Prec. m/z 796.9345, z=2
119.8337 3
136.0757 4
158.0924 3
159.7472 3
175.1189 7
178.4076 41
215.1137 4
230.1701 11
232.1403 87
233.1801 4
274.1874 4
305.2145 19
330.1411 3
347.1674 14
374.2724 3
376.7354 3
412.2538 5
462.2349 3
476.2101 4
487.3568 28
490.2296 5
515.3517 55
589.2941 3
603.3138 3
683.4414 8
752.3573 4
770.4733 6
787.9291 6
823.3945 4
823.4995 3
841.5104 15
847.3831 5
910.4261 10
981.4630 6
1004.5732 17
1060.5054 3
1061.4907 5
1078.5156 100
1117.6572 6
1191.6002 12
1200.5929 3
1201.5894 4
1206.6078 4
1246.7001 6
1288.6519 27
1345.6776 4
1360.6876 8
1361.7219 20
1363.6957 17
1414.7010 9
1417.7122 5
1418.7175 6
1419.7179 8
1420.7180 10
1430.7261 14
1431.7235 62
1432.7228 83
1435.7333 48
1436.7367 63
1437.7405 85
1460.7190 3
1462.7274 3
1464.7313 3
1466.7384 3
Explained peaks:
175.1189	y1 +R
232.1403	y2 +G
347.1674	y3 +D
476.2101	y4 +E
589.2941	y5 +I
752.3573	y6 +Y
823.3945	y7 +A
910.4261	y8 +S
981.4630	y9 +A
1078.5156	y10 +P
1191.6002	y11 +L
515.3517	b2 +(tmtpro)-PL
683.4414	b4 +PA
770.4733	b5 +S
841.5104	b6 +A
1004.5732	b7 +Y
1117.6572	b8 +I
1246.7001	b9 +E
1361.7219	b10 +D
158.0924	y1-NH3
215.1137	y2-NH3
330.1411	y3-NH3
1060.5054	y10-H2O
1061.4907	y10-NH3
823.4995	b6-H2O
374.2724	a1
487.3568	a2
787.9291	precursor-H2O²⁺
490.2296	internal PASAY
603.3138	internal PASAYI
136.0757	Imm-Y
305.2145	cleaved tag
Hits:
* (tmtpro)-PLPASAYIEDGR	very strong, 99%
Modifications: a TMTpro tag on the N-terminus
Chemical formula: C65[13C]7H114N16[15N]2O22
Error: +0.9 ppm
Bond coverage: 11 of 11
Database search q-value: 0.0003
Protein: Receptor-type tyrosine-protein phosphatase F (PTPRF, P10586)

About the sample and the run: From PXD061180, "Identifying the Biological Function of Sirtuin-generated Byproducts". Species sampled: Homo sapiens. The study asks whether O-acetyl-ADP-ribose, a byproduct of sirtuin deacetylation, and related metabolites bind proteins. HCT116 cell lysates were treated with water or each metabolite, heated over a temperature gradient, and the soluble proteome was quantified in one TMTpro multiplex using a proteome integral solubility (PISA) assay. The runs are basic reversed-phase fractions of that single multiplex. Digested with trypsin. Peptides were fragmented with HCD and the spectra were recorded on Orbitrap Fusion Lumos.